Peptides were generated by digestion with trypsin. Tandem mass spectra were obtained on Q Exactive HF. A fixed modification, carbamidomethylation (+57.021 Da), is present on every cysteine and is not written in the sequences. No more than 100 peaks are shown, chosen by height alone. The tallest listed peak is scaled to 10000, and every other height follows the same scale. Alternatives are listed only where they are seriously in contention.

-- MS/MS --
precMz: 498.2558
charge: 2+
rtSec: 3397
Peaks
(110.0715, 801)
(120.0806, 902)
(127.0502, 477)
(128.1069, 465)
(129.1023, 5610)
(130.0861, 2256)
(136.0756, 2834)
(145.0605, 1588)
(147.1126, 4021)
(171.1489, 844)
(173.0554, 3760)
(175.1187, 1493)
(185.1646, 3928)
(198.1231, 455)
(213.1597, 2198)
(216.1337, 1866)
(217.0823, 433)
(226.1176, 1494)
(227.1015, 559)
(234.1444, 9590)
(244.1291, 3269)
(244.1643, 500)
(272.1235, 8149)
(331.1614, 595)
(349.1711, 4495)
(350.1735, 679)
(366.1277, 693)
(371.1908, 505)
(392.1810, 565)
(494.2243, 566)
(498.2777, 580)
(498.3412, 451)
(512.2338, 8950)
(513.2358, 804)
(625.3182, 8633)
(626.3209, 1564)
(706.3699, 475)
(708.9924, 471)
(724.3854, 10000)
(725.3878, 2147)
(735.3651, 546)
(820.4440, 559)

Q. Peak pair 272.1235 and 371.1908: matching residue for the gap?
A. Delta = 99.0673; match: valine (V) (residue mass 99.0684).

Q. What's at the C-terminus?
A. Lysine, K.

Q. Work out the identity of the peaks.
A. y6 = 724.3854, y2 = 234.1444, y4 = 512.2338, y5 = 625.3182, b3 = 272.1235, y1-H2O = 129.1023, y3 = 349.1711, y1 = 147.1126, VI-CO internal = 185.1646, b2 = 173.0554, a3 = 244.1291, immonium Y = 136.0756, y1-NH3 = 130.0861, VI internal = 213.1597, y6 isotope = 725.3878, y2-H2O = 216.1337, a2 = 145.0605, y5 isotope = 626.3209, y4 isotope = 513.2358, YDS internal = 366.1277, y3 isotope = 350.1735, y3-H2O = 331.1614, y4-H2O = 494.2243, IYD internal = 392.1810, b4 = 371.1908, y6-H2O = 706.3699

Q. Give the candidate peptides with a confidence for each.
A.
- DGVVIYDSK (confidence 99%)

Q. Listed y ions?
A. y1, y2, y3, y4, y5 and y6.

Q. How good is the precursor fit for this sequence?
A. m/z calculated: 498.2558. Resulting error: -0.1 ppm.

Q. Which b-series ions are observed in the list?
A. b2, b3 and b4.